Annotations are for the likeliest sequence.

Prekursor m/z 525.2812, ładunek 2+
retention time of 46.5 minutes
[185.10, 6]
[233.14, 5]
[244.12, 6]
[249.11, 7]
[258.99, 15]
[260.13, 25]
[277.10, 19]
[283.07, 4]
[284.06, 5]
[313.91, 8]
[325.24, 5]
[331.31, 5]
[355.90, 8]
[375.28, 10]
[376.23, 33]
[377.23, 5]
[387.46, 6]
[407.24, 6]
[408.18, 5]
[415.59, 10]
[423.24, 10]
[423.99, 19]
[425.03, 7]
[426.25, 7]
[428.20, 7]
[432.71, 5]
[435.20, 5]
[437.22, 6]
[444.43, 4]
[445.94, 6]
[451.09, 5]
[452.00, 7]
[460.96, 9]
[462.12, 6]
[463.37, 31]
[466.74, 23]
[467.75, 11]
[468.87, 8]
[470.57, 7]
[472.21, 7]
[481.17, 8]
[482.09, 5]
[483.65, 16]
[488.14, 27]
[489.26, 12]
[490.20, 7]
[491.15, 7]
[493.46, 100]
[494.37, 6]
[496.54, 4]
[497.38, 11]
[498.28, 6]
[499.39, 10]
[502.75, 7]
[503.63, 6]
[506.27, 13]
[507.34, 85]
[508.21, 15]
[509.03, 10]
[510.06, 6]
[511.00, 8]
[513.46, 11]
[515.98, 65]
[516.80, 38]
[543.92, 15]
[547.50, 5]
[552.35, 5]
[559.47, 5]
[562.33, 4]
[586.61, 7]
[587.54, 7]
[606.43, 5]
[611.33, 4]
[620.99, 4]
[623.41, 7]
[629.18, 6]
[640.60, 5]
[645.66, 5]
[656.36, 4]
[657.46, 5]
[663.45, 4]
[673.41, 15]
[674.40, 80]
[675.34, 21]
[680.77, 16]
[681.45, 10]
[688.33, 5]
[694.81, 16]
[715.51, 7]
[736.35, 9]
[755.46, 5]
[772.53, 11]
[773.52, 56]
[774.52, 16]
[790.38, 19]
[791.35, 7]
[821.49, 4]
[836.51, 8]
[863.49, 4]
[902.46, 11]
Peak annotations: 249.11 is a(2)+ | 258.99 is b(2)-H2O+ | 260.13 is y(2)+ | 277.10 is b(2)+ | 375.28 is y(3)+ | 376.23 is b(3)+ | 377.23 is b(3)+ M+1 | 463.37 is b(4)+ | 515.98 is parent-H2O++ | 562.33 is b(5)+ | 656.36 is y(6)-H2O+ | 674.40 is y(6)+ | 755.46 is y(7)-H2O+ | 773.52 is y(7)+ | 774.52 is y(7)+ M+1 | 790.38 is b(7)+ | 791.35 is b(7)+ M+1 | 902.46 is y(8)+
Leading candidate: M(ox)EVSVLDIK
Probability: 99%
Intensity explained: 32%; Bonds covered: 7 of 8; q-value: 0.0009; Neutral mass: 1048.548 Da; Order not shown by the fragments: I8-K9

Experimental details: Enzymatic digestion was performed using trypsin. Note that the data were acquired on LTQ Orbitrap Velos with CID fragmentation. Fragments were measured at unit resolution, so match them within 0.5 m/z.